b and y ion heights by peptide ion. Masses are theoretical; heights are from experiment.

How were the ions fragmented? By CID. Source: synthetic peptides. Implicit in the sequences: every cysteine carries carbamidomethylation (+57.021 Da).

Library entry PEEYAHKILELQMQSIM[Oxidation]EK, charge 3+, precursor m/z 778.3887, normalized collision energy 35
726.380 100 <b12++>
751.365 84 <y6>
882.406 74 <y7>
662.351 60 <b11++>
855.930 58 <b14++>
727.305 50 <b6>
1010.465 50 <y8>
519.209 48 <b4>
623.307 44 <y5>
1054.032 38 <y17++>
739.883 36 <y12++>
484.745 32 <b8++>
605.809 32 <b10++>
872.460 30 <y14++>
423.191 24 <y3>
791.900 24 <b13++>
955.988 24 <b16++>
1029.505 24 <b17++>
541.287 22 <b9++>
989.510 22 <y16++>
1123.549 22 <y9>
536.275 20 <y4>
1081.568 20 <b9>
683.341 18 <y11++>
899.446 18 <b15++>
1118.553 18 <y18++>
356.145 16 <b3>
907.979 16 <y15++>
505.736 14 <y8++>
562.278 14 <y9++>
968.484 14 <b8>
626.799 12 <y10++>
855.400 12 <b7>
1210.610 12 <b10>
1323.694 12 <b11>
1365.675 12 <y11>
428.203 10 <b7++>
590.246 10 <b5>
312.157 8 <y5++>
364.156 8 <b6++>
1094.027 8 <b18++>
1252.591 8 <y10>
227.103 6 <b2>
441.707 6 <y7++>
803.931 6 <y13++>
276.155 4 <y2>
376.186 4 <y6++>
268.641 2 <y4++>
1478.759 2 <y12>
1582.793 2 <b13>

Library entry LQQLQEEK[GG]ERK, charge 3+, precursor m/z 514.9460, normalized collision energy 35
651.344 100 <y9++>
715.373 23 <y10++>
587.315 22 <y8++>
242.150 15 <b2>
530.773 5 <y7++>
370.208 3 <b3>
303.214 2 <y2>
337.701 2 <y4++>
466.743 2 <y6++>
698.863 2 <b10++>
402.222 1 <y5++>
483.293 1 <b4>

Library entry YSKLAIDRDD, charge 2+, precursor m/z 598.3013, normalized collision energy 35
704.321 100 <y6>
817.405 70 <y7>
473.254 59 <y8++>
531.783 40 <b9++>
474.269 36 <b8++>
492.282 36 <b4>
633.284 36 <y5>
520.200 24 <y4>
405.173 22 <y3>
516.770 22 <y9++>
563.319 16 <b5>
676.403 12 <b6>
791.430 12 <b7>
379.198 10 <b3>
945.500 6 <y8>
251.103 3 <b2>
338.705 3 <b6++>
409.206 2 <y7++>
1032.532 2 <y9>

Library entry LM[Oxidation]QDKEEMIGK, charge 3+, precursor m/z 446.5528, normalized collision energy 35
612.784 100 <y10++>
539.266 43 <y9++>
204.134 13 <y2>
577.301 13 <y5>
261.127 11 <b2>
317.218 11 <y3>
475.237 11 <y8++>
381.179 8 <b6++>
417.723 7 <y7++>
706.344 7 <y6>
504.212 6 <b4>
511.220 6 <b8++>
389.185 4 <b3>
632.307 4 <b5>
353.676 3 <y6++>
890.392 3 <b7>
1021.433 3 <b8>
147.113 2 <y1>
596.273 2 <b10++>
761.350 2 <b6>
567.762 1 <b9++>

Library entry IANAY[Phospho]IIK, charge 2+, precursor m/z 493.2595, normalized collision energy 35
801.391 100 <y6>
872.428 26 <y7>
185.128 25 <b2>
687.348 25 <y5>
616.311 24 <y4>
401.199 22 <y6++>
839.406 12 <b7>
299.171 9 <b3>
370.208 7 <b4>
436.717 6 <y7++>
726.322 5 <b6>
373.281 4 <y3>
260.197 3 <y2>
613.238 3 <b5>
147.113 2 <y1>

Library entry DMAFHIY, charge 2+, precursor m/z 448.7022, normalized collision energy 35
650.330 100 <y5>
247.075 39 <b2>
579.293 35 <y4>
318.112 17 <b3>
432.224 11 <y3>
715.323 8 <b6>
182.081 5 <y1>
391.189 3 <y6++>
295.165 2 <y2>
358.165 2 <b6++>
465.180 2 <b4>
602.239 2 <b5>